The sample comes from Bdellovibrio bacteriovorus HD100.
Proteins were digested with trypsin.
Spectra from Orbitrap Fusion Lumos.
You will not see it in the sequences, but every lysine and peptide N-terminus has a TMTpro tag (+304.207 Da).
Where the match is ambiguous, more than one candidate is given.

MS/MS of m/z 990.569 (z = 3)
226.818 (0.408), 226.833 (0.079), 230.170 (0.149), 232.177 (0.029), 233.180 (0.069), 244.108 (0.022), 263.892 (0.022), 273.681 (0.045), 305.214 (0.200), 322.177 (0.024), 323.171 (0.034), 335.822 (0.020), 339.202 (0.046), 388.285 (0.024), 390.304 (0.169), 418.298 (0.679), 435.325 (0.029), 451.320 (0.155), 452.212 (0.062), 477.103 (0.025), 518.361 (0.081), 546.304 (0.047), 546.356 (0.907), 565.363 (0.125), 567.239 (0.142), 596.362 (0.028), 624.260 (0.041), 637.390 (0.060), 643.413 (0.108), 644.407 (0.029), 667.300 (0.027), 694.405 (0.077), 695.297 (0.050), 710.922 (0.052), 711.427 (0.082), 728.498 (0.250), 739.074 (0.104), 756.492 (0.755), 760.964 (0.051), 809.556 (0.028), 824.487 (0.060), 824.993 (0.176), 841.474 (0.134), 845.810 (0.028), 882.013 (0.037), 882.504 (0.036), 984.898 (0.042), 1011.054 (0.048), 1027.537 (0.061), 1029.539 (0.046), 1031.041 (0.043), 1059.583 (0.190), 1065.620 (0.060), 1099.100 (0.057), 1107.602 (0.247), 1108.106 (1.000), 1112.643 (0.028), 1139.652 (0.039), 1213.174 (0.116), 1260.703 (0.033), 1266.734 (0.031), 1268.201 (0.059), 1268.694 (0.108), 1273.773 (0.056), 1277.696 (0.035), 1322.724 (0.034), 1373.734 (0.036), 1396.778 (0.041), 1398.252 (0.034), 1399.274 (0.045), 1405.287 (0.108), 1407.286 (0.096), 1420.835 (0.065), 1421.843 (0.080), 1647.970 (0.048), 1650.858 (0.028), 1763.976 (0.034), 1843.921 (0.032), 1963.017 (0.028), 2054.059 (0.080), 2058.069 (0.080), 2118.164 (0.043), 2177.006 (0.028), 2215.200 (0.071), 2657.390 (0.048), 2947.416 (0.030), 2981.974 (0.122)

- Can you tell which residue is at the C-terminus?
  It is lysine (K).

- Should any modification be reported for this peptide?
  No, none to report.

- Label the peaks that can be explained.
  451.320 [y1], 565.363 [y2], 694.405 [y3], 841.474 [y4], 1273.773 [y5], 637.390 [y5 2+], 1420.835 [y6], 710.922 [y6 2+], 1647.970 [y9], 824.487 [y9 2+], 1107.602 [y14 2+], 418.298 [b1], 546.356 [b2], 643.413 [b3], 756.492 [b4], 1322.724 [b9], 1099.100 [y14-NH3 2+], 1268.201 [y17-NH3 2+], 390.304 [a1], 518.361 [a2], 728.498 [a4], 984.898 [p-NH3 3+], 323.171 [internal PPQ], 339.202 [internal QPL], 452.212 [internal PPQE], 567.239 [internal PPQED], 624.260 [internal PPQEDG], 305.214 [whole tag], 711.427 [y6 2+ isotope], 1268.694 [y17-NH3 2+ isotope], 1421.843 [y6 isotope]

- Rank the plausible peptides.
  {"IQPLPPQEDGAVFKFENK": "almost certain, 99%"}

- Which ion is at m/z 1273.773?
  m/z 1273.773 is assigned as y5, that is, the last 5 residues (KFENK), charge 1+.

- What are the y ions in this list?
  y1, y2, y3, y4, y5, y6, y9 and y14.

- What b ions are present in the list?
  b1, b2, b3, b4 and b9.